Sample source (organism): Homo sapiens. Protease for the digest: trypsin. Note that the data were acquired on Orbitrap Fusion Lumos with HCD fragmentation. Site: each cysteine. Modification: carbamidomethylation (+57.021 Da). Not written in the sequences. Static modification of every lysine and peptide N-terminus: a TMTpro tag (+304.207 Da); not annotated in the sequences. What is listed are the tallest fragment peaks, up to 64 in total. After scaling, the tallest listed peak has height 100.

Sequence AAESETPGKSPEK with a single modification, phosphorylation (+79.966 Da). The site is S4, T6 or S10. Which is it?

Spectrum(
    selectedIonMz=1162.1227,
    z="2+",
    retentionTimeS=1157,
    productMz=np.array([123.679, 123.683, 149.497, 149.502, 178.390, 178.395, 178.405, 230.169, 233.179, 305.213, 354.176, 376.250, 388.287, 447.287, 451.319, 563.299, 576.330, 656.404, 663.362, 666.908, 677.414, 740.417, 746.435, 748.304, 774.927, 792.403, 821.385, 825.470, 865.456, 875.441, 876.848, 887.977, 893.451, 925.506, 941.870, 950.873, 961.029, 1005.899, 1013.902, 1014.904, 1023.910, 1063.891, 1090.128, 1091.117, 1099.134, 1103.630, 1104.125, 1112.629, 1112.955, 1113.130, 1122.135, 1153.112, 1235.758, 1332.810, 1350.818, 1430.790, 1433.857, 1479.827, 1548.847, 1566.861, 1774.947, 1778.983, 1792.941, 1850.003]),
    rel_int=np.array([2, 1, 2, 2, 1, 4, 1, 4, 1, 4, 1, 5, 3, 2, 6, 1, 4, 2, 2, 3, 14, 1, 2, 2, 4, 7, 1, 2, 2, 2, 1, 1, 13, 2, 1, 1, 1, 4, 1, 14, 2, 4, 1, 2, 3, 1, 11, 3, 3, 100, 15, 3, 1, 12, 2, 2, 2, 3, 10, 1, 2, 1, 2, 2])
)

The fragment evidence, b6 at 893.451, y7 at 1430.790 and b9 at 1479.827, agrees with S10 but not with T6. Take b5 at 792.403, b6 at 893.451 and b9 at 1479.827: this evidence fits S10 and not S4. Modification site S10, peptide AAESETPGKS(+79.97)PEK.

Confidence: 99%
Identified fragments: 451.319 [y1 +K]; 677.414 [y3 +PE]; 1430.790 [y7]; 376.250 [b1 +A]; 447.287 [b2 +A]; 576.330 [b3 +E]; 663.362 [b4 +S]; 792.403 [b5 +E]; 893.451 [b6 +T]; 1479.827 [b9 +PGK]; 740.417 [b9^2+]; 746.435 [y4-98]; 1235.758 [y6-98]; 1332.810 [y7-98]; 666.908 [y7-98^2+]; 1433.857 [y8-98]; 825.470 [y10-98^2+]; 865.456 [y10-18^2+]; 1778.983 [y11-98]; 1850.003 [y12-98]; 925.506 [y12-98^2+]; 875.441 [b6-18]; 1548.847 [b10-98]; 774.927 [b10-98^2+]; 1774.947 [b12-98]; 887.977 [b12-98^2+]; 1113.130 [p-98^2+]; 1153.112 [p-18^2+]; 305.213 [intact tag]